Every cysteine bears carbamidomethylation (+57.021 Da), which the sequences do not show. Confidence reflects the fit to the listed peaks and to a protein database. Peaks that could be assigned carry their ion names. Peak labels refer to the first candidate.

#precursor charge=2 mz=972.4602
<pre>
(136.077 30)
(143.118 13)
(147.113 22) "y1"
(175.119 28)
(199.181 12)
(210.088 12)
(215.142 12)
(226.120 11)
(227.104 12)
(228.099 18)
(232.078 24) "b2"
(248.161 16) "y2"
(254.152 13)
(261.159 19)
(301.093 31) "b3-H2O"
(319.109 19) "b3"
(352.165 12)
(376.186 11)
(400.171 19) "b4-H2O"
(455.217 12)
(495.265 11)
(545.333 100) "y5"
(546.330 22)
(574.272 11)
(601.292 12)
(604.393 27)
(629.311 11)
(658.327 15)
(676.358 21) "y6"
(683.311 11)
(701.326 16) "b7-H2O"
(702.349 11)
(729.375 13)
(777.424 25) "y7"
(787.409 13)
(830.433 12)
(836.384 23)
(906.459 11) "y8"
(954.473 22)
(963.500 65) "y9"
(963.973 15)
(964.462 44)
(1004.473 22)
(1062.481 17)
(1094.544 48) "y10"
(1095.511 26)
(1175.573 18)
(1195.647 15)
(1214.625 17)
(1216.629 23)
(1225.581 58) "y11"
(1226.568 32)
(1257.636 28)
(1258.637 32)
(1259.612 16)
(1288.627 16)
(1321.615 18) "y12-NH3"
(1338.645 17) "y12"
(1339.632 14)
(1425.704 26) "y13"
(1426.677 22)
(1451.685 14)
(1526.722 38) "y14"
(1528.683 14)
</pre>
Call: ACSVTSLMMGETMPSITK (0.99)
Elemental formula: C79H138N20O28S4
Monoisotopic mass: 1942.8872 Da
Precursor mass error: +9.6 ppm
Explained intensity: 41%
Cleavages seen: 14 of 17
Source protein: Methylmalonate-semialdehyde/malonate-semialdehyde dehydrogenase [acylating], mitochondrial (ALDH6A1, Q02252)
Residues: 148-165
Organism: Homo sapiens
Termini: one end was not made by the enzyme
Residues whose order the peaks leave open: A1-C2, P14-I16

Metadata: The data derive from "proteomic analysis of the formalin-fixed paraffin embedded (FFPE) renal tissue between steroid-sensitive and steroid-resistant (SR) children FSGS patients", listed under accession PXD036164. Sample: Homo sapiens. Sample details: material: kidney biopsy, formalin-fixed paraffin-embedded; clinical group: focal segmental glomerulosclerosis (children). The enzyme used for digestion was trypsin. Spectra were acquired by HCD fragmentation; the instrument was Q Exactive HF.